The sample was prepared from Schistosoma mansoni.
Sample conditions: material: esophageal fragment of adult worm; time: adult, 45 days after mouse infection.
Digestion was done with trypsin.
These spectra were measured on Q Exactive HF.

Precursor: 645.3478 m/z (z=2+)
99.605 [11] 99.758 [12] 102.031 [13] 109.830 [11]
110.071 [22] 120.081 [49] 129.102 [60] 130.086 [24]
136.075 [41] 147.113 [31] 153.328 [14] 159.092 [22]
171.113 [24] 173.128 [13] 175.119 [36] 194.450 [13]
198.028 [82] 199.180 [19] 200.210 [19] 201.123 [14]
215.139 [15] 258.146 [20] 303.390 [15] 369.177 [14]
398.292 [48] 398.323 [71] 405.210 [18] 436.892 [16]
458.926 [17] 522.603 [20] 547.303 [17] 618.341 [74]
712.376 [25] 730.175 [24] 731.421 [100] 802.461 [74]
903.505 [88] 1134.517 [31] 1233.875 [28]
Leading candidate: LGSETALAVLC[Carbamidomethyl]R
P(correct): 99%
PTMs: carbamidomethylation on C11 | Precursor error: +0.1 ppm | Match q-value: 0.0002 | Source protein: Translational activator gcn1-related (A0A3Q0KMA0) | Precursor neutral mass: 1288.681 Da | Order taken from the database: L1-G2, V9-C11
Fragment assignments: 731.421 [y6], 903.505 [y8], 618.341 [y5], 802.461 [y7], 175.119 [y1], 171.113 [b2], 258.146 [b3], 547.303 [y4], 369.177 [b4-H2O]